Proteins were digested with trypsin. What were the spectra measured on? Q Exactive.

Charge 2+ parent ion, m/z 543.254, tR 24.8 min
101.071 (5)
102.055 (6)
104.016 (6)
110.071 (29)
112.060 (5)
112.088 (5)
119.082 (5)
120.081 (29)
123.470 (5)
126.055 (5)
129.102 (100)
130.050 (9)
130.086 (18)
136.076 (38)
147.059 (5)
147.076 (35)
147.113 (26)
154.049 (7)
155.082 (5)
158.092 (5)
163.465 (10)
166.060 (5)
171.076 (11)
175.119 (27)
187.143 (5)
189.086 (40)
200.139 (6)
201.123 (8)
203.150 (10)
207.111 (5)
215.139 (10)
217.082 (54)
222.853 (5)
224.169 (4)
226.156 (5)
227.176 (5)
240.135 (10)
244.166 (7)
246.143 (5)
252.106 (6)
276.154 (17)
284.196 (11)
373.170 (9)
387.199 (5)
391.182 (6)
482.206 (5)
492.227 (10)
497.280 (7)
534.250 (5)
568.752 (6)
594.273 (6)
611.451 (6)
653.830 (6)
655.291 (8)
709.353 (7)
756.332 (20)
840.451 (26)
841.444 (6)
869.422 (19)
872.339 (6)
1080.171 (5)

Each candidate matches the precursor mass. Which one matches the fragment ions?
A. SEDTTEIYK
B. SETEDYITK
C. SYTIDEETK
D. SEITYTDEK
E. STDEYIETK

Answer: D

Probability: 99%
Fragment ions:
immonium E	102.055
y1-H2O	129.102
y1-NH3	130.086
immonium Y	136.076
y1	147.113
a2	189.086
b2	217.082
y2	276.154
y3-H2O	373.170
y3	391.182
y4	492.227
p-H2O++	534.250
b5	594.273
y5	655.291
y6	756.332
y7	869.422